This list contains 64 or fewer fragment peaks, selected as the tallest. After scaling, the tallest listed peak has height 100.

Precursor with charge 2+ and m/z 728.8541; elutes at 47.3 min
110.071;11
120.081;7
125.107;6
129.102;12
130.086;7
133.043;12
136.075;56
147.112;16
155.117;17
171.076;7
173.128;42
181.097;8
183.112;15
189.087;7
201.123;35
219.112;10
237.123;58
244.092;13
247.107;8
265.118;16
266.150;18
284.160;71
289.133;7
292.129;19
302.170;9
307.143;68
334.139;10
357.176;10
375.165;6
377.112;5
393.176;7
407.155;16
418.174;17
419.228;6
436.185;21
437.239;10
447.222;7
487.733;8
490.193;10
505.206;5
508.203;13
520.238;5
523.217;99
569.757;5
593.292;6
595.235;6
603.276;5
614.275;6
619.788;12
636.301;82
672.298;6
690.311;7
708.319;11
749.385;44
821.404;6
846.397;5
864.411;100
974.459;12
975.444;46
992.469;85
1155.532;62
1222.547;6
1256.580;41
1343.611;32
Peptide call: LSTYQDILSEC(cam)K [0.99]
Modified residues: carbamidomethylation on C11
Calculated monoisotopic mass: 1455.6915 Da
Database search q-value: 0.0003
Order taken from the database: none
Peak assignments:
  864.411 y7
  523.217 y4
  992.469 y8
  636.301 y5
  284.160 b3-18
  307.143 y2
  1155.532 y9
  237.123 internal-TY-28
  136.075 immonium Y
  975.444 y8-17
  749.385 y6
  173.128 a2
  1256.580 y10
  201.123 b2
  1343.611 y11
  436.185 y3
  292.129 internal-YQ
  418.174 y3-18
  147.112 y1
  265.118 internal-TY
  407.155 internal-YQD
  183.112 b2-18
  508.203 internal-TYQD
  244.092 internal-QD
  129.102 y1-18
  974.459 y8-18
  133.043 immonium C(cam)
  619.788 y10-18^2
  708.319 b6
  490.193 internal-LSEC(cam)
  357.176 internal-QDI
  302.170 b3
  487.733 y8-18^2
  247.107 internal-TY-18
  289.133 y2-18
  393.176 internal-TYQ
  447.222 b4-18
  130.086 y1-17
  690.311 b6-18
  171.076 internal-ST-18
  189.087 internal-ST
  821.404 b7
  593.292 b5
  375.165 internal-TYQ-18
  505.206 y4-18
  569.757 y9-17^2
  520.238 internal-YQDI
  846.397 y7-18
  377.112 internal-SEC(cam)

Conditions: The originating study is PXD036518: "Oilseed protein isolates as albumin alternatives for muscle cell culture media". The study tests bulk oilseed protein isolates from rapeseed, cottonseed and soybean as cheap replacements for recombinant albumin in serum-free media for bovine muscle stem cells. The isolates were characterized by shotgun proteomics to relate their protein composition to their function in culture. Sample conditions: organism: Brassica napus; material: rapeseed protein isolate; extract: alkaline extraction, acid precipitation, soluble at pH 7.2, ultrafiltration 3 kDa. Cleavage enzyme: trypsin. MS2 spectra: HCD, acquired on Orbitrap Exploris 480.